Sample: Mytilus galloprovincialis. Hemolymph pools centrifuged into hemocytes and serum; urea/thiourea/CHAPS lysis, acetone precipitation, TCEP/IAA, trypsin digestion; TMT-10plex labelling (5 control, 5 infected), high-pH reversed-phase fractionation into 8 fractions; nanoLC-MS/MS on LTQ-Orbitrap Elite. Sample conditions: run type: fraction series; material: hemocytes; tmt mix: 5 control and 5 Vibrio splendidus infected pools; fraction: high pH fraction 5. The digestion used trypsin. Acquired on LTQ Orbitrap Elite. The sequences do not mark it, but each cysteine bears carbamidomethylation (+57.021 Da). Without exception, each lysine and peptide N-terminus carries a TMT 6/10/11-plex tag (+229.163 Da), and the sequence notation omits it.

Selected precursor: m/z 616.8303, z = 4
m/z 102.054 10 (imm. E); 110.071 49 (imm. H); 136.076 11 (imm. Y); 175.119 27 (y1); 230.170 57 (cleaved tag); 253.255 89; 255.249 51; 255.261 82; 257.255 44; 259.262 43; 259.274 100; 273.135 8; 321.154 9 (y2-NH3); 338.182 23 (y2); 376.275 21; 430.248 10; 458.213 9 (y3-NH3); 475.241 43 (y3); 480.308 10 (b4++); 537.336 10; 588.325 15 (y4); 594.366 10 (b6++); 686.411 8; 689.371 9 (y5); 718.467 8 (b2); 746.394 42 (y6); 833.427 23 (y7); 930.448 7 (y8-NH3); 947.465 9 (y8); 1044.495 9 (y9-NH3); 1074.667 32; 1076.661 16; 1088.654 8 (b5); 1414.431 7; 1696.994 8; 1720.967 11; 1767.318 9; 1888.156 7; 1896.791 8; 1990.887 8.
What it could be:
1. KMIQEVDTNNSGTIHYR: very strong
Modifications: only the fixed ones | Formula: C100[13C]8H176N28[15N]2O33S | Precursor error: -1.0 ppm | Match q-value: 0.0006 | Protein: Allograft inflammatory factor 1 (MGAL_10B047657, A0A8B6C981) | Species: Mytilus galloprovincialis | Measured neutral mass: 2463.292 Da | Stretches of unproven order: K1-M2, I3-Q4, D7-N9